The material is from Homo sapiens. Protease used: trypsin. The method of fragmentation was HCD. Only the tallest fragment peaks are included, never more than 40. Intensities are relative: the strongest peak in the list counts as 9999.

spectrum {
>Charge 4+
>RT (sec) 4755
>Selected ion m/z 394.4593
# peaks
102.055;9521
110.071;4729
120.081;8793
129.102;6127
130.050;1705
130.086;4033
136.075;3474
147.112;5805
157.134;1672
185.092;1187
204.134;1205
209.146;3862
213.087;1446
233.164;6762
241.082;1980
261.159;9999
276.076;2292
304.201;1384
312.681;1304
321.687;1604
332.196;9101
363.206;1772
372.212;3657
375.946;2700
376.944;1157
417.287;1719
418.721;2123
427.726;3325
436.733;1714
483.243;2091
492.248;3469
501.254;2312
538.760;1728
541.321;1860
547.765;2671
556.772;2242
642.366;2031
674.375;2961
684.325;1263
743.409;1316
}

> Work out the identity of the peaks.
- 261.159: b_2
- 102.055: immonium E
- 332.196: b_3
- 120.081: immonium F
- 233.164: a_2
- 129.102: y_1-18
- 147.112: y_1
- 110.071: immonium H
- 130.086: y_1-17
- 372.212: y_6^2
- 492.248: y_8-18^2
- 427.726: y_7-18^2
- 501.254: y_8^2
- 556.772: y_9-18^2
- 642.366: y_5
- 541.321: y_4
- 363.206: y_6-18^2
- 436.733: y_7^2
- 321.687: y_5^2
- 304.201: a_3
- 743.409: y_6
- 312.681: y_5-18^2

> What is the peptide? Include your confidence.
1. LFAIEEETTTRHK [high, 99%]

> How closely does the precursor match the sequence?
m/z calculated: 394.4598. Resulting error: -1.2 ppm.

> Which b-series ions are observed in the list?
b2 and b3.

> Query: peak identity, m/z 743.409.
You are looking at y_6 at m/z 743.409, which corresponds to the last 6 residues (TTTRHK), charge 1+.

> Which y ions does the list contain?
y1, y4, y5, y6, y7 and y8.